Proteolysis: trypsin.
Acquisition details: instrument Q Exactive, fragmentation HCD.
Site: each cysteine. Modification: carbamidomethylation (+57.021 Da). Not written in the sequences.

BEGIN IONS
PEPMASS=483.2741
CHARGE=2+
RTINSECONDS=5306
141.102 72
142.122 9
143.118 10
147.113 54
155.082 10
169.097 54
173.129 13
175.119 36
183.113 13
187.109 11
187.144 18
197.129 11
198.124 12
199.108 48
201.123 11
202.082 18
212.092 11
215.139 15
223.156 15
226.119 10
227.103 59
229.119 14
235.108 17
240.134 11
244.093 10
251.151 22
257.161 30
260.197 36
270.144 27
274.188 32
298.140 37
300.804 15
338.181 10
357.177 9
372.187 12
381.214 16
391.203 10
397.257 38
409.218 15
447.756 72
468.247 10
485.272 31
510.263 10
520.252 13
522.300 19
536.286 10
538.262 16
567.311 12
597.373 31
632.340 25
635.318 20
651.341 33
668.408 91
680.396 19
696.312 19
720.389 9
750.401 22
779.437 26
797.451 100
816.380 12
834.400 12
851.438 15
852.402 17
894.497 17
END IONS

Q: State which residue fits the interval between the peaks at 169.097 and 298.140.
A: Measured gap 129.043 versus residue mass 129.043: a match to glutamate (E).

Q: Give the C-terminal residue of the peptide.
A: Lysine, K.

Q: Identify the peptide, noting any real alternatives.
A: APEASIHIK [secure]

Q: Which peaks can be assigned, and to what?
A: y1 at 147.113, y2 at 260.197, y3 at 397.257, y5 at 597.373, y6 at 668.408, y7 at 797.451, y8 at 894.497, y8 2+ at 447.756, b2 at 169.097, b3 at 298.140, y7-H2O at 779.437, a2 at 141.102, a3 at 270.144, int(SI-CO) at 173.129, int(SI-H2O) at 183.113, int(PE-CO) at 199.108, int(SI) at 201.123, int(IH-CO) at 223.156, int(PE) at 227.103, int(IH) at 251.151, int(SIH) at 338.181, int(ASIH) at 409.218, int(PEASIH) at 635.318

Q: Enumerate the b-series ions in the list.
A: b2 and b3.